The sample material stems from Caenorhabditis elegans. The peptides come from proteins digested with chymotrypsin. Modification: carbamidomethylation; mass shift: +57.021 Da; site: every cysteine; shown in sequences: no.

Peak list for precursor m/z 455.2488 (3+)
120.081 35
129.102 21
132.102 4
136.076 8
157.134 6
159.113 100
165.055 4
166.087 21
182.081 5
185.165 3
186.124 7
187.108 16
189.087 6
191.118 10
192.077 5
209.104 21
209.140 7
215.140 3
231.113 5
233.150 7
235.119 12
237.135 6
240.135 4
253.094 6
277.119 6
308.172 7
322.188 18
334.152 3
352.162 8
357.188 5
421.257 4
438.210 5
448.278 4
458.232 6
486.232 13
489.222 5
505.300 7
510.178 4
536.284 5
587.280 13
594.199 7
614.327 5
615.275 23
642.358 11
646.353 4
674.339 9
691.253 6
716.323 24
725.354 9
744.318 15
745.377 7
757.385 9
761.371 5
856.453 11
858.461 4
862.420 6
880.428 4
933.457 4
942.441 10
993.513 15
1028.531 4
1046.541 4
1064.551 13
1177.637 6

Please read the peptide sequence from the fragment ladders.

The 3+ precursor ion, m/z 455.2488, has neutral mass 1362.725 Da.

Reading from the C-terminal end, the y series starts at water plus a proton (19.018):
y1 132.102: +113.084 = L/I
y2 233.150: +101.048 = T
y4 448.278: +215.128 = maybe K + S; order not shown
y5 505.300: +57.022 = G
y6 642.358: +137.058 = H
y7 757.385: +115.027 = D
y8 856.453: +99.068 = V
y9 993.513: +137.060 = H
y10 1064.551: +71.038 = A
y11 1177.637: +113.086 = L/I
End of the y ladder to MH+: 186.09 = maybe W, or S + V; order not shown

What the steps support is {186.09}LAHVDHG{215.128}TL; they leave the rest open. L is written for L/I.

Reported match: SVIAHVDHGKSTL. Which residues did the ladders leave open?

- SV: calculated 186.100, observed 186.09
- KS: calculated 215.127, observed 215.128
The peptide's calculated mass is 1362.726 Da.

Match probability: 99%
Peak annotations: 159.113 -> a2; 322.188 -> int IAH; 187.108 -> b2; 993.513 -> y9; 1064.551 -> y10; 642.358 -> y6; 856.453 -> y8; 757.385 -> y7; 352.162 -> int HVD; 505.300 -> y5; 233.150 -> y2; 308.172 -> int AHV; 1177.637 -> y11; 438.210 -> int DHGK; 489.222 -> int HVDH; 421.257 -> int VIAH; 1046.541 -> y10-H2O; 132.102 -> y1; 448.278 -> y4; 215.140 -> y2-H2O